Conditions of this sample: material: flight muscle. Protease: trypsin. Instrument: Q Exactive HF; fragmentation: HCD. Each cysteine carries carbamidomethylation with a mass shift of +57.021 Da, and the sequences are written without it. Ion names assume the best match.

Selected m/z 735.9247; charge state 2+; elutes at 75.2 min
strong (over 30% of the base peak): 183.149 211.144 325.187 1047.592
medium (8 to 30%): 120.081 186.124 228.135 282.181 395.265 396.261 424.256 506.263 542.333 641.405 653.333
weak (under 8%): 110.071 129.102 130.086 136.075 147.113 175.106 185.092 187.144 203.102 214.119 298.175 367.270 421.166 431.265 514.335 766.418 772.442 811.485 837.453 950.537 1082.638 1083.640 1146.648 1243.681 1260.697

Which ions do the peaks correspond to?
325.187 = b3, 1047.592 = y9, 183.149 = a2, 211.144 = b2, 396.261 = a4, 641.405 = int. PIAIFV, 542.333 = int. PIAIF, 653.333 = y5, 282.181 = int. PIA, 186.124 = int. NV-CO, 424.256 = b4, 228.135 = int. LN, 506.263 = y4, 395.265 = int. PIAI, 120.081 = imm. F, 766.418 = y6, 837.453 = y7, 130.086 = y1-NH3, 1260.697 = y11, 129.102 = y1-H2O, 147.113 = y1, 950.537 = y8, 1146.648 = y10, 214.119 = int. NV, 431.265 = int. AIFV, 1243.681 = y11-NH3

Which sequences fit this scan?
PLNVPIAIFVMEK
Conf.: 0.99
Other contenders: -